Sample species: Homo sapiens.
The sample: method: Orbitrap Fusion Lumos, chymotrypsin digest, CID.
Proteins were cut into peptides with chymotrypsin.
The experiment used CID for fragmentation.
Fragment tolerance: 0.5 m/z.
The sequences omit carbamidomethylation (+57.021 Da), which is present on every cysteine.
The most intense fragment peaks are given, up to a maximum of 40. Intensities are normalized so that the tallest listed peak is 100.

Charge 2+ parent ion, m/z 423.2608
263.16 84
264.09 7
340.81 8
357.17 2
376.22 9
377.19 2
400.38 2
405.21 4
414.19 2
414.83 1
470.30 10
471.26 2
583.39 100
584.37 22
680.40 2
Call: KDILLPF (95%)
Formula: C42H68N8O10; Monoisotopic mass: 844.5058 Da; Precursor error: +1.4 ppm; Intensity explained: 94%; Backbone bonds with an ion: 4 of 6; Precursor neutral mass: 844.507 Da; Cleavage: one end was not made by the enzyme; Order not shown by the fragments: K1-I3
Peak annotations: 583.39 is b5; 263.16 is y2; 584.37 is b5 13C; 470.30 is b4; 376.22 is y3; 340.81 is b6²⁺; 414.19 is parent-H2O²⁺; 680.40 is b6; 377.19 is y3 13C; 357.17 is b3